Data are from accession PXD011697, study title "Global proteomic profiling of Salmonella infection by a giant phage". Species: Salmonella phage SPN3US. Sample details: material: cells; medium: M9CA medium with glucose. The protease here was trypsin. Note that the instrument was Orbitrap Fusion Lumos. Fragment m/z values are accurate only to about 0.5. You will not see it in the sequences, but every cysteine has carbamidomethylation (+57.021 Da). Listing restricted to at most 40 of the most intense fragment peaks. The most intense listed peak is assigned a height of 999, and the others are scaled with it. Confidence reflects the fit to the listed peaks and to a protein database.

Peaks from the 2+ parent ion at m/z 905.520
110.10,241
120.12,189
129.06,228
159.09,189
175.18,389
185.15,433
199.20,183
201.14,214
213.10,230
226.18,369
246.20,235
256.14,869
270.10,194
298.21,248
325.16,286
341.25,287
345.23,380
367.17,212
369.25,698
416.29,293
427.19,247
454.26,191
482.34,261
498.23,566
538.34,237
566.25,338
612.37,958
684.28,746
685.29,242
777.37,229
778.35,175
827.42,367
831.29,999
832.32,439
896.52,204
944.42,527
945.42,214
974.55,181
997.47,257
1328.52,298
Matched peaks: y2 +VK (246.20) | y3 +V (345.23) | y6 +PGI (612.37) | y8 +SQ (827.42) | y10 +GL (997.47) | b2 +AL (185.15) | b3 +A (256.14) | b4 +L (369.25) | b5 +L (482.34) | b7 +SD (684.28) | y1-H2O (129.06) | a4 (341.25) | a5 (454.26) | p-H2O++ (896.52) | b7 iso1 (685.29)
Leading candidate: ALALLSDEGLSQPGIVVK, high
PTMs: none; Molecular formula: C81H140N20O26; Theoretical neutral mass: 1809.0248 Da; Matched intensity: 45%; Precursor neutral mass: 1809.025 Da